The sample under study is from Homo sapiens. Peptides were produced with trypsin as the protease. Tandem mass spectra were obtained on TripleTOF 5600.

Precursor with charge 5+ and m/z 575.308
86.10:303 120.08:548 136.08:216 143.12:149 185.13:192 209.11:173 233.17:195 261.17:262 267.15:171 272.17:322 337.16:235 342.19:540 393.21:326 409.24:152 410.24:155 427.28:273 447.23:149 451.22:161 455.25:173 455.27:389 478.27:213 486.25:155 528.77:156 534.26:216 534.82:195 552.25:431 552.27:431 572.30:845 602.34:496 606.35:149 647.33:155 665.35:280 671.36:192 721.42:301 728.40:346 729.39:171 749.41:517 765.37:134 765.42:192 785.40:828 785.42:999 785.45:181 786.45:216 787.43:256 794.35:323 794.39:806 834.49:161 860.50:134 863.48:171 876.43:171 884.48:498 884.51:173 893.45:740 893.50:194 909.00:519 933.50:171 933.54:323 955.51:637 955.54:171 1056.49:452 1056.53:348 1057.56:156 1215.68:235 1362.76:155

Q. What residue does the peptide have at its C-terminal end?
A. Arginine, written R.

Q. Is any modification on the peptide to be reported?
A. No.

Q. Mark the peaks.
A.
m/z 272.17: y2+ +PR
m/z 409.24: y3+ +H
m/z 572.30: y4+ +Y
m/z 671.36: y5+ +V
m/z 785.40: y7+ +GG
m/z 393.21: y7++
m/z 884.48: y8+ +V
m/z 955.51: y9+ +A
m/z 1215.68: y11+ +FL
m/z 909.00: y16++
m/z 209.11: b2+ +AH
m/z 337.16: b3+ +Q
m/z 552.25: b5+ +NT
m/z 665.35: b6+ +L
m/z 794.39: b7+ +E
m/z 893.45: b8+ +V
m/z 447.23: b8++
m/z 1056.49: b9+ +Y
m/z 647.33: b6-H2O+
m/z 876.43: b8-NH3+
m/z 185.13: internal LA
m/z 602.34: internal PPFLF
m/z 749.41: internal PPFLFF
m/z 86.10: imm(L/I)
m/z 120.08: imm(F)
m/z 136.08: imm(Y)

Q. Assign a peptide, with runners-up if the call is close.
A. AHQNTLEVYPPFLFFLAVGGVYHPR
Confidence: near certain

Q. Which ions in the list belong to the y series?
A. y2, y3, y4, y5, y7, y8, y9, y11 and y16.

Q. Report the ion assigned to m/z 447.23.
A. Ion b8++ is the peak at m/z 447.23: the first 8 residues (AHQNTLEV), charge 2+.

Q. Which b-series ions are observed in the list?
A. b2, b3, b5, b6, b7, b8 and b9.

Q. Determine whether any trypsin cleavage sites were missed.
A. No missed sites.